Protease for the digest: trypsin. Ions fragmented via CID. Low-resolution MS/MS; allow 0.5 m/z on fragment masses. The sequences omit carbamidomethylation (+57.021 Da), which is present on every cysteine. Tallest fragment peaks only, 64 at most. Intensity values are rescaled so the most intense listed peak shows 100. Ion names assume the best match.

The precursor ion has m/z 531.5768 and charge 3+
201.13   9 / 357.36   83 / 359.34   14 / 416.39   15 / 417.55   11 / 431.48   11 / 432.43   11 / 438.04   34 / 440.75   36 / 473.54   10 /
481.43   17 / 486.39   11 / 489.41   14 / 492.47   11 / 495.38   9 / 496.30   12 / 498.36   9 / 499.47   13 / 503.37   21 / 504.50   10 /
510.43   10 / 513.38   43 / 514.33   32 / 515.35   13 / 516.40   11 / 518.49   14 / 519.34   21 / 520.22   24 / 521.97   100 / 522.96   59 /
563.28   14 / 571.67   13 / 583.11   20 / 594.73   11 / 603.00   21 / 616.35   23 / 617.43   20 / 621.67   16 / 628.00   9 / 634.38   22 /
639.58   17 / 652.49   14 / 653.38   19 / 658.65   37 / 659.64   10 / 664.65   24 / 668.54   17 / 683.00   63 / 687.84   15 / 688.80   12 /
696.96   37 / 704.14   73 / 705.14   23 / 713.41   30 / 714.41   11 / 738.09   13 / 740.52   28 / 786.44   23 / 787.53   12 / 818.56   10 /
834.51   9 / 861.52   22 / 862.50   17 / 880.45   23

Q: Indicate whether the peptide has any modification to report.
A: Nope.

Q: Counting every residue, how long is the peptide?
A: The peptide is 13 residues long.

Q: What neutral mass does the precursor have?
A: Mass (neutral) 1591.709 Da, computed as (m/z − 1.00728) × 3.

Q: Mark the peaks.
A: [(201.13, "a2"), (357.36, "y6^2"), (359.34, "y3"), (440.75, "b7^2"), (489.41, "b8^2"), (519.34, "y4"), (603.00, "y10^2"), (616.35, "y5"), (683.00, "y11^2"), (713.41, "y6"), (714.41, "y6 iso1"), (740.52, "y12^2"), (880.45, "b7")]

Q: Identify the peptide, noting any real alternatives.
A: LDCTKFDPPCPSR (secure)

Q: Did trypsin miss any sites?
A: It contains 1, located after K5.

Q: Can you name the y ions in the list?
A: y3, y4, y5, y6, y10, y11 and y12.

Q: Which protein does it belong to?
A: Uncharacterized protein (A0A8W8JEK9), residues 111 to 123 (shared; other genes: 5).

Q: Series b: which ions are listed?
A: b7 and b8.